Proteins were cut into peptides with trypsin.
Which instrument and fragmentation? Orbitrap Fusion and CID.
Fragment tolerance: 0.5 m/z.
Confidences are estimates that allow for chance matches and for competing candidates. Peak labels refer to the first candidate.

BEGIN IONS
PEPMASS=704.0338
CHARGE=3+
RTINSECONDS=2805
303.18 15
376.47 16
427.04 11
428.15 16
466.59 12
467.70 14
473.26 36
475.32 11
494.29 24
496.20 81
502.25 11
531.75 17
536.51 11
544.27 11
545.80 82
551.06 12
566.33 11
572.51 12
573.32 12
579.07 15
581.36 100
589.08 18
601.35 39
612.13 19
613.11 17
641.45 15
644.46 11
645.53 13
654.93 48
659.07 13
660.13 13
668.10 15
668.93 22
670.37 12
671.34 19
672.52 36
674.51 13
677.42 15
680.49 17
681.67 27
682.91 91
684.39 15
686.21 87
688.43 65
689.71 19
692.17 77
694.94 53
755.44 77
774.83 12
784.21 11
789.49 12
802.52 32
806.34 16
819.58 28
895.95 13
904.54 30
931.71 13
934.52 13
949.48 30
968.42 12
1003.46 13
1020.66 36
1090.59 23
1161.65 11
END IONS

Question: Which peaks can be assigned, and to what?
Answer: y2 at 303.18, y3 at 473.26, y4 at 544.27, y5 at 601.35, y6 at 688.43, y7 at 802.52, y8 at 949.48, y8 2+ at 475.32, y9 at 1020.66, y11 2+ at 589.08, b2 at 494.29, b5 at 806.34, b6 at 934.52, b8 at 1090.59, b8 2+ at 545.80, b9 at 1161.65, b9 2+ at 581.36, b10 2+ at 654.93, b12 2+ at 755.44, b13 2+ at 784.21, b14 2+ at 819.58, b15 2+ at 904.54, b16 2+ at 968.42, y6-H2O at 670.37, y6-NH3 at 671.34, y9-NH3 at 1003.46, b9-H2O 2+ at 572.51

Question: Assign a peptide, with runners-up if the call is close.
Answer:
1) (tmt)-YTPSQQGVAFNSGAK(ac)QR (prob. 0.99)

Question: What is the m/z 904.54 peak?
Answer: m/z 904.54 is assigned as b15 2+, that is, the first 15 residues (YTPSQQGVAFNSGAK), charge 2+.